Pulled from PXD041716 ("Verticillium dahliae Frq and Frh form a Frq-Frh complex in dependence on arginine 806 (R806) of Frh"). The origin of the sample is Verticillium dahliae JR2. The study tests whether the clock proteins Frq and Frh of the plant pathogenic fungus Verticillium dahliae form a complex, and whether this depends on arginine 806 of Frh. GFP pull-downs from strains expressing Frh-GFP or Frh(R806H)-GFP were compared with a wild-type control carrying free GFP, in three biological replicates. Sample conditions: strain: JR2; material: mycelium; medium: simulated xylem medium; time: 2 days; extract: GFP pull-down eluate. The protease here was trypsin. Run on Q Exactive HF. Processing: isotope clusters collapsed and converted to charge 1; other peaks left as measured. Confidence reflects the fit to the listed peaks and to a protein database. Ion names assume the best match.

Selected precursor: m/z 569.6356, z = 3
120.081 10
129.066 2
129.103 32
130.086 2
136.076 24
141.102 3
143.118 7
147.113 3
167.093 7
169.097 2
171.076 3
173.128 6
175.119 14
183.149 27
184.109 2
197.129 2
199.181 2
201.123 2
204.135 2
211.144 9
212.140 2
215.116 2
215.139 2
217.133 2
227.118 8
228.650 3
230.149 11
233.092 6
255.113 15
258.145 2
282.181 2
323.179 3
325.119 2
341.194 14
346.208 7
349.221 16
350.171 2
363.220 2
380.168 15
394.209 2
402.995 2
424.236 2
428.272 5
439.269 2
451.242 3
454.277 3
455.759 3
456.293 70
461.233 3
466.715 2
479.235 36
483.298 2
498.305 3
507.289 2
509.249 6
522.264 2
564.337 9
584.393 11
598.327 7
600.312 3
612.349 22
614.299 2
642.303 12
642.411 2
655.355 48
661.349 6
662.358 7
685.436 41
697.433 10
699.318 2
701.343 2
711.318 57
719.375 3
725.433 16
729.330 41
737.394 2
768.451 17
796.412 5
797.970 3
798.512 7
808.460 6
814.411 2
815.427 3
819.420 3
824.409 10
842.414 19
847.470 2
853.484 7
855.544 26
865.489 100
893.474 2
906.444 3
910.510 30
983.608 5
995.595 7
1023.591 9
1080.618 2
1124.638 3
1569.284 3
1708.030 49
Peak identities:
mz,ion
147.113,y1 +K
341.194,y2 +H[Carbamidomethyl]
454.277,y3 +L
598.327,y5 +GS
655.355,y6 +G
865.489,y8 +PL
380.168,b4
479.235,b5 +V
642.303,b6 +Y
729.330,b7 +S
842.414,b8 +I
129.103,y1-H2O
130.086,y1-NH3
847.470,y8-H2O
711.318,b7-H2O
824.409,b8-H2O
167.093,a2
451.242,a5
173.128,int. SI-CO
183.149,int. IP-CO
201.123,int. SI
211.144,int. IP
258.145,int. GSL
350.171,int. VYS
136.076,imm. Y
Best match: HGGQVYSIPLGGSLH[Carbamidomethyl]K (75%)
Precursor neutral mass: 1705.885 Da